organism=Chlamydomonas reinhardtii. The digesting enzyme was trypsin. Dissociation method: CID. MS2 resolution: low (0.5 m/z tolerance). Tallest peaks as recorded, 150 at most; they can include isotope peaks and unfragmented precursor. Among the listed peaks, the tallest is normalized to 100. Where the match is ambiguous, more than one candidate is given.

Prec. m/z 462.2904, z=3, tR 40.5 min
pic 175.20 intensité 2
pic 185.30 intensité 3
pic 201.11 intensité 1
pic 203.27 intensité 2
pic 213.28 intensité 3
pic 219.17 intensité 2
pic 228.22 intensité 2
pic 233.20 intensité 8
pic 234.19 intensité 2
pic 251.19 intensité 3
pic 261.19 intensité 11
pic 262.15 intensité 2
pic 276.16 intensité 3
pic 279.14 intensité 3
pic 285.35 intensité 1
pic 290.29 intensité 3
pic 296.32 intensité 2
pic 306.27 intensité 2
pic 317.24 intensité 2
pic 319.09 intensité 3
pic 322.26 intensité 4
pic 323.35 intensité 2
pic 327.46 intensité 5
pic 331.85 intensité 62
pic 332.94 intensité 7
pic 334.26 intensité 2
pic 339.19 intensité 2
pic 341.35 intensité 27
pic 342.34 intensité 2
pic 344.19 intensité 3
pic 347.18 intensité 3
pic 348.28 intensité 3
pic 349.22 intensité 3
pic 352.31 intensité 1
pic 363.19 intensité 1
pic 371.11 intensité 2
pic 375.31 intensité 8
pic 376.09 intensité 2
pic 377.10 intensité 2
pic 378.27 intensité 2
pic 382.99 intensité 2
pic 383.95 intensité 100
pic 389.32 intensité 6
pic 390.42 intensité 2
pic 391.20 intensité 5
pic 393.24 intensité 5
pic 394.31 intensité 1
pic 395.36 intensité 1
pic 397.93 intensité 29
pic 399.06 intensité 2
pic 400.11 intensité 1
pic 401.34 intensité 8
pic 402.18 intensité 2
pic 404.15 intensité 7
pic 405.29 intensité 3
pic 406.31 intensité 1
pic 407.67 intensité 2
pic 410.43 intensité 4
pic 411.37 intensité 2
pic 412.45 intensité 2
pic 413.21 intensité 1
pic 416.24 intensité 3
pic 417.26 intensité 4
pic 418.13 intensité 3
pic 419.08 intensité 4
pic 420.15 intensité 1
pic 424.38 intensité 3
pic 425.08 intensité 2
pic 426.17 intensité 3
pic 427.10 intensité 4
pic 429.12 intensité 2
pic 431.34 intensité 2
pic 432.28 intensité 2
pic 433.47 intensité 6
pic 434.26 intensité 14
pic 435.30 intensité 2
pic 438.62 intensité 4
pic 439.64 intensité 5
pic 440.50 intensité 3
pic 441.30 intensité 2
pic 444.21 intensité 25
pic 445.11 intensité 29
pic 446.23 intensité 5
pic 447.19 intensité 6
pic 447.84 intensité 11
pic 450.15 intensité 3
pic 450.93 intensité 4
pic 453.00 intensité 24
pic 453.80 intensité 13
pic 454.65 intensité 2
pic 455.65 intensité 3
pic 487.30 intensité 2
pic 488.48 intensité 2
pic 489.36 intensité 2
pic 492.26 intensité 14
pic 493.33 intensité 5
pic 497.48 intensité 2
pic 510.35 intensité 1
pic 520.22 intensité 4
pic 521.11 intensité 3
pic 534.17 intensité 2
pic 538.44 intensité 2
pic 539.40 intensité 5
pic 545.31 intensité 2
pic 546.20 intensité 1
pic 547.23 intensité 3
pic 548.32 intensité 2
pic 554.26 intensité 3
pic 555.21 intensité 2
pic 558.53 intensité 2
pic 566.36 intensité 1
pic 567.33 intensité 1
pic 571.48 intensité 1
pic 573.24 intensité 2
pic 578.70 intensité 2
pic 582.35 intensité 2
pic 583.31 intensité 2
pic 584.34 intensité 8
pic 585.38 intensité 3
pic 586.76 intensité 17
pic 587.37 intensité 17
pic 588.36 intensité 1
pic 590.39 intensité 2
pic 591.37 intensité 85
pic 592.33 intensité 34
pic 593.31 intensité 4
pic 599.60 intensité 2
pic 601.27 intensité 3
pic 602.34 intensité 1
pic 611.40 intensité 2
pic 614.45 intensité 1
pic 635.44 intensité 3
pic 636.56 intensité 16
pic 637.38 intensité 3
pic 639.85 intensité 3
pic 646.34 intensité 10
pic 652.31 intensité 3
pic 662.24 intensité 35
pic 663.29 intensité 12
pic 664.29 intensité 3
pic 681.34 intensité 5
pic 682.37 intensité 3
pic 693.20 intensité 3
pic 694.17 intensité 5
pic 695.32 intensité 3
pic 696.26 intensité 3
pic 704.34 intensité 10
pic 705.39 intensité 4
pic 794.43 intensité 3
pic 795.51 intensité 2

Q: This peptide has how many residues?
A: Length: 12 residues.

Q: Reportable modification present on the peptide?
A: Nope.

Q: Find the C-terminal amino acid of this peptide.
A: It is lysine (K).

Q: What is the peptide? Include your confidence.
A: IVKENPIVVFVK - confident

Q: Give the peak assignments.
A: 341.35 (b6²⁺ or b3); 375.31 (y3-H2O); 393.24 (y3); 394.31 (y3 13C); 397.93 (b7²⁺); 401.34 (y7²⁺); 492.26 (y4); 493.33 (y4 13C); 584.34 (b5); 585.38 (b5 13C); 586.76 (y10²⁺); 591.37 (y5); 592.33 (y5 13C); 636.56 (y11²⁺); 681.34 (b6); 704.34 (y6); 705.39 (y6 13C); 794.43 (b7)